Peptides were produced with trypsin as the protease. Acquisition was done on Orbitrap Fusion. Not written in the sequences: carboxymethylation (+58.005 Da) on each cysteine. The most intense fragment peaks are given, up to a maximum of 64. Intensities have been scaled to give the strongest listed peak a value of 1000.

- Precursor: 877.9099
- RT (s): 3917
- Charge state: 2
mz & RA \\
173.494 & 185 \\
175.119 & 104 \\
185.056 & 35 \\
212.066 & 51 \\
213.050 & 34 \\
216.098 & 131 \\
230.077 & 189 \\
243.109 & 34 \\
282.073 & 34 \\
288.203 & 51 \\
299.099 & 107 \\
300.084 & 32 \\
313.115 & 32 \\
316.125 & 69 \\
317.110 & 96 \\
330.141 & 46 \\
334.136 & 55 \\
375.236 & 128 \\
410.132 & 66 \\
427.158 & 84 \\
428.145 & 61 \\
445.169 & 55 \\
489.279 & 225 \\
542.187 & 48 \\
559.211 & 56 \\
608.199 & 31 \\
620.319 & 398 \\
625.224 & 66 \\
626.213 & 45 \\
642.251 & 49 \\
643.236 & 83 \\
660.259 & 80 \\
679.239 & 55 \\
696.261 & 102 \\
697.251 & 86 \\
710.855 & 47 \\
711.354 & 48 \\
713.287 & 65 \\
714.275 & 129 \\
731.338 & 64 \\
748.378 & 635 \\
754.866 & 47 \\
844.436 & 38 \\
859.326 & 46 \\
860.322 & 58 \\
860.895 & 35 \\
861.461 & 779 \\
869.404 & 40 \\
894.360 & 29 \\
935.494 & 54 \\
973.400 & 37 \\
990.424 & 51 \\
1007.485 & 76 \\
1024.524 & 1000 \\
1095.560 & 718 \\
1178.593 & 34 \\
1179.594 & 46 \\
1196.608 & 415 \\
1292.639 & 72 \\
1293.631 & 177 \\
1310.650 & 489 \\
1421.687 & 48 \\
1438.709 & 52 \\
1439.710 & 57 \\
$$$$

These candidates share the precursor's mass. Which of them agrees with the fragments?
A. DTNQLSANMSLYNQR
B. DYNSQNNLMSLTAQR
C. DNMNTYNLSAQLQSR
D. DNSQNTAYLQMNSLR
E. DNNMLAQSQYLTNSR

Selected: D, DNSQNTAYLQMNSLR. A count of matched b and y ions gives 1 for A, 1 for B, 3 for C, 18 for D and 2 for E.

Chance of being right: 0.99
Labelled peaks: 175.119: y1 | 288.203: y2 | 375.236: y3 | 489.279: y4 | 620.319: y5 | 748.378: y6 | 861.461: y7 | 1024.524: y8 | 1095.560: y9 | 1196.608: y10 | 1310.650: y11 | 1438.709: y12 | 230.077: b2 | 317.110: b3 | 445.169: b4 | 559.211: b5 | 660.259: b6 | 894.360: b8 | 844.436: y7-NH3 | 1178.593: y10-H2O | 1292.639: y11-H2O | 1293.631: y11-NH3 | 1421.687: y12-NH3 | 710.855: y12-H2O++ | 754.866: y13-NH3++ | 212.066: b2-H2O | 213.050: b2-NH3 | 299.099: b3-H2O | 300.084: b3-NH3 | 427.158: b4-H2O | 428.145: b4-NH3 | 542.187: b5-NH3 | 642.251: b6-H2O | 643.236: b6-NH3 | 713.287: b7-H2O | 714.275: b7-NH3 | 990.424: b9-NH3 | 869.404: p-NH3++ | 216.098: SQ internal | 243.109: QN internal | 330.141: NSQ internal | 711.354: y12-H2O++ M+1 | 1179.594: y10-H2O M+1 | 1439.710: y12 M+1